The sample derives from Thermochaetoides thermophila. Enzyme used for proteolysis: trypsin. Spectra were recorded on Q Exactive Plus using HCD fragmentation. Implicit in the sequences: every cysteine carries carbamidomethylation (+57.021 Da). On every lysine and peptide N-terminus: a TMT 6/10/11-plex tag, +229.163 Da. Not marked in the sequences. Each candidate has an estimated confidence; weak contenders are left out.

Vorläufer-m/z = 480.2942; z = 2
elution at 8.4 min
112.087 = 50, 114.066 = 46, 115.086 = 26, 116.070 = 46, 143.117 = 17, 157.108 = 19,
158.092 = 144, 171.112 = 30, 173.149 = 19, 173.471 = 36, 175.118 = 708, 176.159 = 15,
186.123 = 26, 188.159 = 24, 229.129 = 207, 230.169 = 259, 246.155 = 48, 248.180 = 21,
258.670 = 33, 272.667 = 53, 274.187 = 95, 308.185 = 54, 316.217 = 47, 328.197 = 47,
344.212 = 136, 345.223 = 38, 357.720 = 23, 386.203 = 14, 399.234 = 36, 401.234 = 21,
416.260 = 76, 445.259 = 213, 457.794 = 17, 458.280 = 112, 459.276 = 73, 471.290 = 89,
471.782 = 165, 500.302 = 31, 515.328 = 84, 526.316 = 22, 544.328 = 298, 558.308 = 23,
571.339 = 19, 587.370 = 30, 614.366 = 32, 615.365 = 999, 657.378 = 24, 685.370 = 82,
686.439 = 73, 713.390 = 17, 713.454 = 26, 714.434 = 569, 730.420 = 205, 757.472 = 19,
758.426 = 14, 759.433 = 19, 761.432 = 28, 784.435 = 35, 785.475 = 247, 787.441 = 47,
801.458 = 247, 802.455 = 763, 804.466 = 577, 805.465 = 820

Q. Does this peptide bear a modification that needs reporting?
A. Negative.

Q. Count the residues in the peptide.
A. Length: 7 residues.

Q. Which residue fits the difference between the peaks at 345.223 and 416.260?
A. Between the peaks lies a gap of 71.037, matching alanine (A), for which the residue mass is 71.037.

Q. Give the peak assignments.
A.
175.118 → y1 +R
246.155 → y2 +A
345.223 → y3 +V
416.260 → y4 +A
515.328 → y5 +V
344.212 → b1 +N
445.259 → b2 +T
544.328 → b3 +V
615.365 → b4 +A
714.434 → b5 +V
785.475 → b6 +A
157.108 → y1-H2O
158.092 → y1-NH3
229.129 → y2-NH3
328.197 → y3-NH3
399.234 → y4-NH3
526.316 → b3-H2O
316.217 → a1
587.370 → a4
686.439 → a5
757.472 → a6
471.290 → precursor-H2O 2+
471.782 → precursor-NH3 2+
143.117 → internal VA-CO
171.112 → internal VA
112.087 → R-NH3 immonium
230.169 → whole tag

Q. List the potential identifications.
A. NTVAVAR - high, 99%

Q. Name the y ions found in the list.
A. y1, y2, y3, y4 and y5.